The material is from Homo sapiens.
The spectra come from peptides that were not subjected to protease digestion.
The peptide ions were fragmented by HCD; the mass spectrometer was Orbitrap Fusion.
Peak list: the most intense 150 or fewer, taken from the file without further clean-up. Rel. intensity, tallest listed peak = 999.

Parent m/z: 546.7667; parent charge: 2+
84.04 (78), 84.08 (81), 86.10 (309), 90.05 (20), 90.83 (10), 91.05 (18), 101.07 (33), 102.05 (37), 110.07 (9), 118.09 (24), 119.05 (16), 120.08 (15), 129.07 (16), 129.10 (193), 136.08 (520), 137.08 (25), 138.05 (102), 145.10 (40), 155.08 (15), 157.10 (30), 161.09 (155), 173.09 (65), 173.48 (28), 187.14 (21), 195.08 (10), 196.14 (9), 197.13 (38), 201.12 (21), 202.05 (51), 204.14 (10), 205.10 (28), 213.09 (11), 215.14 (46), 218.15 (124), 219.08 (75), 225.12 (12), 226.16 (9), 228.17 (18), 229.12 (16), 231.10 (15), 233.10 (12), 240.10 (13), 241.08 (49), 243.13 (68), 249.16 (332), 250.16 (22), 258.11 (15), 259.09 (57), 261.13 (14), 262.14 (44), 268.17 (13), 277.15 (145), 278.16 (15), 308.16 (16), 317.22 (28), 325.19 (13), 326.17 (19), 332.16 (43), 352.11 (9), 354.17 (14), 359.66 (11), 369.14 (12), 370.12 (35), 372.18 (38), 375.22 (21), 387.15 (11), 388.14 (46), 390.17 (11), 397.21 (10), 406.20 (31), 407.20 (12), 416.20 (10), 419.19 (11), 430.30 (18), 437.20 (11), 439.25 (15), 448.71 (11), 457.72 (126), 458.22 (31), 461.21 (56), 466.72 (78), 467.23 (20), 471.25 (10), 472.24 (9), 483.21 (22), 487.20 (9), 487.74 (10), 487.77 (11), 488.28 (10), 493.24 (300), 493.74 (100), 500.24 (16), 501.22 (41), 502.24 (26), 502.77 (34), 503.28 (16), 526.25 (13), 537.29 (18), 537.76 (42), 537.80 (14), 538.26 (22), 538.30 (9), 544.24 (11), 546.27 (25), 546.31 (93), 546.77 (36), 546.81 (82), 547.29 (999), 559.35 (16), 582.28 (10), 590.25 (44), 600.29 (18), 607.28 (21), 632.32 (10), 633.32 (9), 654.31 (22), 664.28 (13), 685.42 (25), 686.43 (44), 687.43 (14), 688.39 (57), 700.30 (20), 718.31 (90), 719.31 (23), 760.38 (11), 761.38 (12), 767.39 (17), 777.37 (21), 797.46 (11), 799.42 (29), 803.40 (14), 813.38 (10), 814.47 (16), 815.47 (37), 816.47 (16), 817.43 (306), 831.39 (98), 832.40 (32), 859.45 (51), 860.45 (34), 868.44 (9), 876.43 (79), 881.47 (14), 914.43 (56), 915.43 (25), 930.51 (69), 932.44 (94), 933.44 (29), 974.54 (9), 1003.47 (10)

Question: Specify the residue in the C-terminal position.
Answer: Alanine, i.e. A.

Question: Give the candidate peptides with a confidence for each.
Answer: AM[Oxidation]LEEQLTAA
Confidence: 99%

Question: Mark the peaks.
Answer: 84.04 imm. E-18; 86.10 imm. L/I; 90.05 y1; 101.07 imm. Q; 102.05 imm. E; 155.08 b2-64; 161.09 y2; 219.08 b2; 262.14 y3; 268.17 b3-64; 332.16 b3; 354.17 int. LEE-18; 369.14 int. EEQ-18; 372.18 int. LEE; 375.22 y4; 387.15 int. EEQ; 390.17 int. M[Oxidation]LE; 397.21 b4-64; 461.21 b4; 472.24 int. EQLT; 500.24 int. LEEQ; 503.28 y5; 526.25 b5-64; 537.76 precursor-18^2; 538.26 precursor-18^2 13C; 590.25 b5; 632.32 y6; 654.31 b6-64; 700.30 b6-18; 718.31 b6; 719.31 b6 13C; 767.39 b7-64; 803.40 a7; 813.38 b7-18; 831.39 b7; 832.40 b7 13C; 868.44 b8-64; 914.43 b8-18; 915.43 b8-18 13C; 932.44 b8; 933.44 b8 13C; 1003.47 b9
Probable second peptide in the scan: YLEEELVKA [z=2] - 218.15 y2; 277.15 b2; 317.22 y3; 406.20 b3; 430.30 y4; 559.35 y5; 664.28 b5; 688.39 y6; 777.37 b6; 817.43 y7; 876.43 b7; 930.51 y8